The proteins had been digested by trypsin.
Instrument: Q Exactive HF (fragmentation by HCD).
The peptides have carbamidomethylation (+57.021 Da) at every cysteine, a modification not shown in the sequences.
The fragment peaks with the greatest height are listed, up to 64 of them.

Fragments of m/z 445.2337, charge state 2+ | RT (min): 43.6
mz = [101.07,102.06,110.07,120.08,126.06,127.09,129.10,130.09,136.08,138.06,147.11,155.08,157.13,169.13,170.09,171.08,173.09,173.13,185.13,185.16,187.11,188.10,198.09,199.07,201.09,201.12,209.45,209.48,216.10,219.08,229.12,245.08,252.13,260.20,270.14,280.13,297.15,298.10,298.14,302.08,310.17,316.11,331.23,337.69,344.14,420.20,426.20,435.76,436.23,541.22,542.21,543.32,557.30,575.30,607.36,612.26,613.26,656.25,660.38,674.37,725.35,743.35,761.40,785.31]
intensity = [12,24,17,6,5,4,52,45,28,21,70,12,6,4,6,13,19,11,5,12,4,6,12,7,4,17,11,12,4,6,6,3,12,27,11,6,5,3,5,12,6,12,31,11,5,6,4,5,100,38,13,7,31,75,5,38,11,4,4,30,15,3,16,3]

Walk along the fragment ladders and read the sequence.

Since the precursor at m/z 445.2337 has charge 2+, its neutral mass is 888.453 Da.

y ladder, read from the C-terminal end, beginning with water plus a proton (19.018):
y1 147.11: +128.09 = K
y2 260.20: +113.09 = L/I
y3 331.23: +71.03 = A
y5 575.30: +244.07 = perhaps D + E, or M(+15.99) + P (order unknown)
y6 674.37: +99.07 = V
y7 761.40: +87.03 = S
From the last y ion to the whole peptide (MH+): 128.06 = Q

b ions read from the N-terminal end; the starting point is a proton (1.007):
b2 216.10: +215.09 = perhaps N + T, or Q + S (order unknown)
b ion 743.35: +527.25 = an unread stretch
MH+ - H2O - last b ion: 128.10 = K

Result: QSV{244.07}ALK, incomplete where a mass is shown. Mass does not tell L from I, so L stands for either.

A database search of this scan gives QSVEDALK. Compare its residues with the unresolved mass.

244.07: ED, 244.070 by calculation
Whole peptide: calculated 888.455 Da, measured 888.453.

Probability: 99%
Fragment assignments: a1 101.07 | Imm-E 102.06 | y1-18 129.10 | y1-17 130.09 | y1 147.11 | internal-AL-28 157.13 | internal-AL 185.13 | internal-SV 187.11 | a2 188.10 | b2-18 198.09 | b2-17 199.07 | internal-VE-28 201.12 | b2 216.10 | internal-VE 229.12 | internal-ED 245.08 | y2 260.20 | b3-18 297.15 | internal-EDA-18 298.10 | b3-17 298.14 | internal-EDA 316.11 | y3 331.23 | y6^2 337.69 | internal-VED 344.14 | b4-18 426.20 | precursor-18^2 436.23 | b5-18 541.22 | b5-17 542.21 | y5-18 557.30 | y5 575.30 | b6-18 612.26 | y6 674.37 | b7-18 725.35 | b7 743.35 | y7 761.40